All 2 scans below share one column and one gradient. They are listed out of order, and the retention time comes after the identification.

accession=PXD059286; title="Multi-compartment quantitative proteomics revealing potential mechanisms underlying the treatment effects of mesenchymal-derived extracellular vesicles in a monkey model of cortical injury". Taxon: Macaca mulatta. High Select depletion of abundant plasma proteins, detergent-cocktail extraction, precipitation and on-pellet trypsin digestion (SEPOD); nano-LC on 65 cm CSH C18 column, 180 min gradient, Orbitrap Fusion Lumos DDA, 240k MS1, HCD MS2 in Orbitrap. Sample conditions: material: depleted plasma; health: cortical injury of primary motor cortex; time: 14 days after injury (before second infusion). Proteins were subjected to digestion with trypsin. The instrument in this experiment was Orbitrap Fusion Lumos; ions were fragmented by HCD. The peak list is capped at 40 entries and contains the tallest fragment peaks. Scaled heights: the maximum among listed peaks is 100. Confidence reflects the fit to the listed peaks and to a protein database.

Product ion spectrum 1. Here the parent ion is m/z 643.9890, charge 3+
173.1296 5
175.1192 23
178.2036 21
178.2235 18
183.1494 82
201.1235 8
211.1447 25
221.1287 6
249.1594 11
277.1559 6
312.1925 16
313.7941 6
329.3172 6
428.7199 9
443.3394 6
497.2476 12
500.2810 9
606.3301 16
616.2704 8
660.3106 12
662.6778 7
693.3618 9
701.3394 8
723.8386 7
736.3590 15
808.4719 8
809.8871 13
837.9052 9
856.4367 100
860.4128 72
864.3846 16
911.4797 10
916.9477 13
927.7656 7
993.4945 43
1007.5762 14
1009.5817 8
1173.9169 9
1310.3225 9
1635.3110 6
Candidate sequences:
1. PITFSDYIHPVC[Carbamidomethyl]LPDR 0.99
Peak annotations: 175.1192: y1, 183.1494: a2, 211.1447: b2, 249.1594: int. YI-CO, 277.1559: int. YI, 312.1925: b3, 428.7199: y7 2+, 497.2476: y8 2+, 500.2810: y4, 660.3106: y5, 736.3590: y12 2+, 809.8871: y13 2+, 856.4367: y7, 860.4128: y14 2+, 916.9477: y15 2+, 993.4945: y8
Recorded at 109.5 min

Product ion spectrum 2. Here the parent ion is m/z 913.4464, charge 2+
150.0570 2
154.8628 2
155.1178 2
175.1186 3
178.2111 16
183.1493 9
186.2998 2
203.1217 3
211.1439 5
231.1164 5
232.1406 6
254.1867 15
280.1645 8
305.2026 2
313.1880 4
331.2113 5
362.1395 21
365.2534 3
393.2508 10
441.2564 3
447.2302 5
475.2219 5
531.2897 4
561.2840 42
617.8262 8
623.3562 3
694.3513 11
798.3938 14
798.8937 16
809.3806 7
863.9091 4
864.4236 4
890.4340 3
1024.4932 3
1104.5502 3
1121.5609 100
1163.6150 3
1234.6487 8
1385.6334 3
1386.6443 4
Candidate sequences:
1. VMPIC[Trioxidation]LPSKDYAEVGR 0.90
Peak annotations: 175.1186: y1, 183.1493: int. PI-CO, 203.1217: a2, 211.1439: int. PI, 231.1164: b2, 232.1406: y2, 313.1880: int. PSK, 331.2113: y3, 362.1395: int. PIC[Trioxidation], 441.2564: b4, 475.2219: int. PIC[Trioxidation]L, 531.2897: y5, 561.2840: y10 2+, 617.8262: y11 2+, 694.3513: y6, 798.3938: y14 2+, 798.8937: y14 2+ M+1, 809.3806: y7, 863.9091: y15 2+, 1024.4932: y9, 1104.5502: y10-NH3, 1121.5609: y10, 1234.6487: y11, 1385.6334: y12, 1386.6443: y12 M+1
Recorded at 95.9 min